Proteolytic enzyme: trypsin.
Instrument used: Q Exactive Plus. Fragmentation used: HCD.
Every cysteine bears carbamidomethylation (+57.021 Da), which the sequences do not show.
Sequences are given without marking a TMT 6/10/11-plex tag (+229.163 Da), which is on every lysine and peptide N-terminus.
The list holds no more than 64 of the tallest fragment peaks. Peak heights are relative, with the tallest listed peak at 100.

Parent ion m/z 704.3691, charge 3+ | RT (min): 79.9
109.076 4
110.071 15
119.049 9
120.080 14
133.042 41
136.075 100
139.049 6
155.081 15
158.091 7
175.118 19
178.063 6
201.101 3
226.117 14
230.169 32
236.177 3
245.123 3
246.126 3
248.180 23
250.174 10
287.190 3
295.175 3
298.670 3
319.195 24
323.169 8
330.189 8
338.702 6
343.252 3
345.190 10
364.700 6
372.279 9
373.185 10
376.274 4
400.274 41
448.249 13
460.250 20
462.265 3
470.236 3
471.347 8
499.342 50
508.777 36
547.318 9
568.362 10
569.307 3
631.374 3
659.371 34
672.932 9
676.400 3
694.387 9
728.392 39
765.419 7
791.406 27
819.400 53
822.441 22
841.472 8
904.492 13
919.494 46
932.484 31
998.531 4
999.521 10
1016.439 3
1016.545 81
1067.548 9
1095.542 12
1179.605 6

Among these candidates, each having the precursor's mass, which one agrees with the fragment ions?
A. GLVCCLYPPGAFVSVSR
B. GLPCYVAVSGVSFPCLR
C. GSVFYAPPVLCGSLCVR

A
Matching the b and y ions to the spectrum gives 18 for A, 4 for B and 2 for C.

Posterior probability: 0.99
Matched peaks:
136.075,imm(Y)
1016.545,y10
819.400,b5
499.342,b3
919.494,y9
133.042,imm(C(cam))
400.274,b2
508.777,y10^2+
659.371,b4
230.169,cleaved tag
932.484,b6
791.406,a5
822.441,y8
460.250,y9^2+
175.118,y1
155.081,int. PG
120.080,imm(F)
226.117,int. PGA
904.492,a6
448.249,y4
1095.542,b7
999.521,y10-17
373.185,int. LVC
1067.548,a7
372.279,a2
694.387,y6
547.318,y5
323.169,int. PPGA
471.347,a3
765.419,y7
158.091,y1-17
1179.605,y11
998.531,y10-18
569.307,int. PPGAFV
287.190,b1
631.374,a4
470.236,int. PPGAF
245.123,y2-17